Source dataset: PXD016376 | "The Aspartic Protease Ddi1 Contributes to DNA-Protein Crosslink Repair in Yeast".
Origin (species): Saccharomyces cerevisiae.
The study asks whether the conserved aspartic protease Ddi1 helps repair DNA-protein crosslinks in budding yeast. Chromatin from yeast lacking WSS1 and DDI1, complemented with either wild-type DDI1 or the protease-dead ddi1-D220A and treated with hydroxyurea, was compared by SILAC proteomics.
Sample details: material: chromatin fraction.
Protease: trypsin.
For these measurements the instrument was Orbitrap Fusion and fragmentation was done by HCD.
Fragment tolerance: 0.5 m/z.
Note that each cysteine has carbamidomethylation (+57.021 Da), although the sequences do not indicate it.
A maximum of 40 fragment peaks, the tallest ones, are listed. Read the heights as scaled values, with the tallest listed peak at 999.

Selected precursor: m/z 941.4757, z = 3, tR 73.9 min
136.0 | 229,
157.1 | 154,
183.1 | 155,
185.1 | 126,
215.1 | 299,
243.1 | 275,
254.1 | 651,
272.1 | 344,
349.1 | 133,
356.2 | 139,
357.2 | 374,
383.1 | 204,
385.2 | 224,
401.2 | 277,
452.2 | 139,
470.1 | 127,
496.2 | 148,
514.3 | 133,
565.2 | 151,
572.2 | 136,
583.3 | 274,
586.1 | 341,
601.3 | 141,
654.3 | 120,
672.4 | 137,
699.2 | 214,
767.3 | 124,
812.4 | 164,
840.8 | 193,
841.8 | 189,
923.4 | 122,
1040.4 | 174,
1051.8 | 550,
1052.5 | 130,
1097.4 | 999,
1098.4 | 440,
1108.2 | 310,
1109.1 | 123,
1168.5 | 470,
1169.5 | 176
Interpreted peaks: Y immonium = 136.0, y_1-H2O = 157.1, a_2 = 215.1, b_2 = 243.1, y_8 = 923.4, y_19^2+ = 1051.8, y_20^2+ = 1108.2
Best hit: EIYTTLGNQMLSAHNIIESIANFSR
Match confidence: 60%